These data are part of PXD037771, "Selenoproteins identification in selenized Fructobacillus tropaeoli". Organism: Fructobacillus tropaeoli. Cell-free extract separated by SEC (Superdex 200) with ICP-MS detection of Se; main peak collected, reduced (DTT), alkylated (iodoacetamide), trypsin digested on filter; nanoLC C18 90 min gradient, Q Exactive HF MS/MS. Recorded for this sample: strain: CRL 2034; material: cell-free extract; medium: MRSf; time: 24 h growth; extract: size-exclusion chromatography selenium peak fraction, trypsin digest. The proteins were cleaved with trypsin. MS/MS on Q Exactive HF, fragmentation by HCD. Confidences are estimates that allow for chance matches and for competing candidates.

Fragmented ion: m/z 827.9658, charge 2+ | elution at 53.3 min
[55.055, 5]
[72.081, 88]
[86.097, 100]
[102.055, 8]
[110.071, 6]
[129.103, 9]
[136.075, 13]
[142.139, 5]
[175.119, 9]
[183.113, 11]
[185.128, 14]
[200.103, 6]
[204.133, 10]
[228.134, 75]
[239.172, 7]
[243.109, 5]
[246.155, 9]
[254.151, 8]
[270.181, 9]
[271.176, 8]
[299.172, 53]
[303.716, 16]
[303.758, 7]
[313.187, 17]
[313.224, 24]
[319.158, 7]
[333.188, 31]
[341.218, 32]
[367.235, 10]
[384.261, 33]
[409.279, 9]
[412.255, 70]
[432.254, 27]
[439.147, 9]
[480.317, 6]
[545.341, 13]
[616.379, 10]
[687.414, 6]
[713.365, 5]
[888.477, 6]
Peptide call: AGVIAINQSNAALVSAR (99%)
Modifications: none | Elemental formula: C70H123N23O23 | Matched intensity: 77% | Bonds covered: 10 of 16 | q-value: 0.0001 | Species: Fructobacillus tropaeoli | Precursor neutral mass: 1653.917 Da | Stretches of unproven order: A1-V3, I6-N10
Matched peaks: y1 175.119, y2 246.155, y3 333.188, y4 432.254, y5 545.341, y6 616.379, y7 687.414, b3 228.134, b4 341.218, b5 412.255, a4 313.224, a5 384.261, int. IA 185.128, int. NQ 243.109, int. GVI 270.181, int. AIN 299.172, imm V 72.081, imm L/I 86.097